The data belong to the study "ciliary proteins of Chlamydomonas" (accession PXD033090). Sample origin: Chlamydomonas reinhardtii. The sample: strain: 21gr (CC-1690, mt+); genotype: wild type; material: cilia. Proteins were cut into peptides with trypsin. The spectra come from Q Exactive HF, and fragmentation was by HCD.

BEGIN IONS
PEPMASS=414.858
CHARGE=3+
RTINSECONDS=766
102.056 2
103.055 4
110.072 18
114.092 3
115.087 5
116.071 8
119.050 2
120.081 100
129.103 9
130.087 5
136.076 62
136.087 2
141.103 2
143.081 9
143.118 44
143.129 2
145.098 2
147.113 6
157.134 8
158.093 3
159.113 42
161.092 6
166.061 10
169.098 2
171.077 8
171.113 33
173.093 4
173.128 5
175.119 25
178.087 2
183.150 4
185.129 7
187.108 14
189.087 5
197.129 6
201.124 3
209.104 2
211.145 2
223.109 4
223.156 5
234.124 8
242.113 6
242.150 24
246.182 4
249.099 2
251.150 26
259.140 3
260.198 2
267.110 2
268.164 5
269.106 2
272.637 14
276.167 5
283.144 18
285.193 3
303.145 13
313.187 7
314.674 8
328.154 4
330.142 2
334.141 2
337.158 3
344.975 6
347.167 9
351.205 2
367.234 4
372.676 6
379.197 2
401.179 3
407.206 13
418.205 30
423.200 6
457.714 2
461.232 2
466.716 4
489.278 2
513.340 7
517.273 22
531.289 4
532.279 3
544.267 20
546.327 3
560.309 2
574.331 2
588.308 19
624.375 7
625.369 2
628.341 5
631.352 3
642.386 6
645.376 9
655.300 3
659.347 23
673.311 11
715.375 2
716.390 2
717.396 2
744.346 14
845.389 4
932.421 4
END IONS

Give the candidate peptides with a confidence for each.
  FYSTAEHMTR (secure, 99%)

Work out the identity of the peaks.
immonium F at 120.081, immonium Y at 136.076, y1 at 175.119, y4 at 544.267, a2 at 283.144, immonium H at 110.072, y4^2 at 272.637, y6 at 744.346, y3 at 407.206, y5 at 673.311, y7^2 at 423.200, y6^2 at 372.676, y2 at 276.167, y8^2 at 466.716, y8 at 932.421, y7 at 845.389, y5-H2O^2 at 328.154, y1-NH3 at 158.093, y2-NH3 at 259.140, y5^2 at 337.158, y5-H2O at 655.300, immonium E at 102.056, y8-H2O^2 at 457.714

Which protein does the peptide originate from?
Dynein gamma chain, flagellar outer arm (ODA2, Q39575), residues 335 to 344 (not unique: other genes encoding it, 1).

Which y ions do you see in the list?
y1, y2, y3, y4, y5, y6, y7 and y8.